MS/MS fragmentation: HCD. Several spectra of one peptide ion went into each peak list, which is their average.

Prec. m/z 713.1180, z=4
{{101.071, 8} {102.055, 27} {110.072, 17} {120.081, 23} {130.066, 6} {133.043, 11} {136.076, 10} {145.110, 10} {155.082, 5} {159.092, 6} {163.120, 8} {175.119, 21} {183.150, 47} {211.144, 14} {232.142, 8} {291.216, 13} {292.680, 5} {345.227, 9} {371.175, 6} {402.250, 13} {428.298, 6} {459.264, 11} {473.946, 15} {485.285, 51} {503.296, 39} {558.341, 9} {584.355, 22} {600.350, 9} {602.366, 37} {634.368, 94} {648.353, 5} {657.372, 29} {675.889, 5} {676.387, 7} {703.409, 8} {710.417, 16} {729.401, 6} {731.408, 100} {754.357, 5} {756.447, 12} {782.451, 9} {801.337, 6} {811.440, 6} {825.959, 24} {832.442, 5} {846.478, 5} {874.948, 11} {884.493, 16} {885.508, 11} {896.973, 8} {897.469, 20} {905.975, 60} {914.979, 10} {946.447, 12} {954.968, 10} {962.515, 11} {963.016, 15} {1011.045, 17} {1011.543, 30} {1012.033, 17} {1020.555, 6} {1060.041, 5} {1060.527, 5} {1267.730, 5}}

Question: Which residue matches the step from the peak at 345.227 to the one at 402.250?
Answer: The residue mass of glycine (G) is 57.021, which matches the gap of 57.023.

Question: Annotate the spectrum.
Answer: 175.119 = y1; 1267.730 = y10; 634.368 = y10(2+); 874.948 = y14(2+); 954.968 = y15(2+); 1060.041 = y17(2+); 232.142 = b1; 345.227 = b2; 402.250 = b3; 503.296 = b4; 602.366 = b5; 731.408 = b6; 675.889 = y11-H3PO4(2+); 782.451 = y13-H3PO4(2+); 825.959 = y14-H3PO4(2+); 905.975 = y15-H3PO4(2+); 946.447 = y15-NH3(2+); 962.515 = y16-H3PO4(2+); 1011.045 = y17-H3PO4(2+); 485.285 = b4-H2O; 584.355 = b5-H2O; 703.409 = a6; 183.150 = int PI-CO; 211.144 = int PI; 371.175 = int PIC[Carbamidomethyl]; 102.055 = E immonium; 110.072 = H immonium; 120.081 = F immonium; 133.043 = C(cam) immonium; 145.110 = intact tag; 676.387 = y11-H3PO4(2+) iso1; 963.016 = y16-H3PO4(2+) iso1; 1011.543 = y17-H3PO4(2+) iso1; 1012.033 = y17-H3PO4(2+) iso2; 1060.527 = y17(2+) iso1

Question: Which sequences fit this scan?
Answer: [iTRAQ4plex]-SLGTVEPIC[Carbamidomethyl]SVNT[Phospho]PREVTLHFLR
Confidence in the match: confident, 98%

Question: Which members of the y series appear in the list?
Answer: y1, y10, y14, y15 and y17.